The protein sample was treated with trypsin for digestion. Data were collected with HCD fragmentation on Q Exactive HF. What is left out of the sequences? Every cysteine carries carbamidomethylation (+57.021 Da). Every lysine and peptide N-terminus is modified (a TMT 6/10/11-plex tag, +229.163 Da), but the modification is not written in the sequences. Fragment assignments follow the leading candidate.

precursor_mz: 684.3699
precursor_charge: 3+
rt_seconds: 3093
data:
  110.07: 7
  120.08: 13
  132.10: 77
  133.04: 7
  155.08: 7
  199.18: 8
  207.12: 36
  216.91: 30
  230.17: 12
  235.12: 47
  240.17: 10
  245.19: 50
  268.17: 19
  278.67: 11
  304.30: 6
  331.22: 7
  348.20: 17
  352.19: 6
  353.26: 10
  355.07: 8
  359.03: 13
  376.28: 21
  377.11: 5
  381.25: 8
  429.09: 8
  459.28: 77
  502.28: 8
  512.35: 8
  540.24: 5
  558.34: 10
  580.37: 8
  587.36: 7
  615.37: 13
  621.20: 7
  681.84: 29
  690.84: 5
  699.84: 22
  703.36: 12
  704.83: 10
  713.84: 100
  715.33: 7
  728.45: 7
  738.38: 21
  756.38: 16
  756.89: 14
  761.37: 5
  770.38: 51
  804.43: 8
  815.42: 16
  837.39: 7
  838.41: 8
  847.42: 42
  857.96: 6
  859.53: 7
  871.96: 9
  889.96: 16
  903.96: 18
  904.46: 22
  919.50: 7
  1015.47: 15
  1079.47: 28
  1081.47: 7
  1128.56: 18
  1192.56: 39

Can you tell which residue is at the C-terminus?
The residue is leucine or isoleucine (L/I).

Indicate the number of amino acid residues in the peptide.
It contains 16 residues.

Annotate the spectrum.
132.10 -> y1; 245.19 -> y2; 512.35 -> y5; 331.22 -> b1; 459.28 -> b2; 703.36 -> b4; 1079.47 -> b7; 1192.56 -> b8; 713.84 -> b10++; 770.38 -> b11++; 847.42 -> b13++; 903.96 -> b14++; 1015.47 -> b7-CH4SO; 1128.56 -> b8-CH4SO; 704.83 -> b10-H2O++; 761.37 -> b11-H2O++; 838.41 -> b13-H2O++; 155.08 -> int PG; 207.12 -> int PH-CO; 235.12 -> int PH; 268.17 -> int LPG; 348.20 -> int LPH; 377.11 -> int TCD; 381.25 -> int LPGL; 502.28 -> int PHLPG; 621.20 -> int PM(ox)TCD; 110.07 -> imm H; 133.04 -> imm C(cam); 230.17 -> tag ion; 904.46 -> b14++ M+1

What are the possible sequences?
TQPM(ox)TCDLPHLPGLLL - 0.98